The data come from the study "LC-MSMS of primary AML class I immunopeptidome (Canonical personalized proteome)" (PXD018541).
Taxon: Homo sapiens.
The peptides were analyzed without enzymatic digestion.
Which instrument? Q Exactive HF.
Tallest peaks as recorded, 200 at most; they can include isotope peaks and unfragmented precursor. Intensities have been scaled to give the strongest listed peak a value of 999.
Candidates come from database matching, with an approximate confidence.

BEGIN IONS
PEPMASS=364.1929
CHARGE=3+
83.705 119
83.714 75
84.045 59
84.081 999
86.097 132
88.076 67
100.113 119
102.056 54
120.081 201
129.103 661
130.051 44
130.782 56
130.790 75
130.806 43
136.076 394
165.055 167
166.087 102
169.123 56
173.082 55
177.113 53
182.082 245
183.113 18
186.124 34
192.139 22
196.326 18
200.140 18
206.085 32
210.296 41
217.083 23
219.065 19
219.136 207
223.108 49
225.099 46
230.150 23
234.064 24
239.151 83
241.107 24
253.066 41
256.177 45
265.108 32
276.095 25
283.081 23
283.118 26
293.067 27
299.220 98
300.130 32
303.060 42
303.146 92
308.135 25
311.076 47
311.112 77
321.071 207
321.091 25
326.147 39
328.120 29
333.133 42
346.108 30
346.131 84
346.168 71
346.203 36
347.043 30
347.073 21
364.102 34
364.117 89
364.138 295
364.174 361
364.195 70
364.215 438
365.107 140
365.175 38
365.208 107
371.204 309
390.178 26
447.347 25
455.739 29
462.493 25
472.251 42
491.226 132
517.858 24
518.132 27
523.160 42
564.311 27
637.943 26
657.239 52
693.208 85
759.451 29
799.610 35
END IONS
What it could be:
1) VRDTKTSHF (0.99)
Calculated monoisotopic mass: 1089.5567 Da | Mass error: +0.1 ppm | Cleavages seen: 7 of 8 | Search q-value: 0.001 | From protein: DnaJ homolog subfamily C member 11 (DNAJC11, Q9NVH1) | Position in protein: 285-293 | Precursor neutral mass: 1089.557 Da
Identified fragments: 84.081 -> immonium K-NH3, 120.081 -> b2-NH3++, 166.087 -> y1+, 239.151 -> b2-NH3+, 256.177 -> b2+, 303.146 -> y2+, 364.195 -> parent+++, 371.204 -> b3+, 390.178 -> y3+, 472.251 -> b4+, 491.226 -> y4+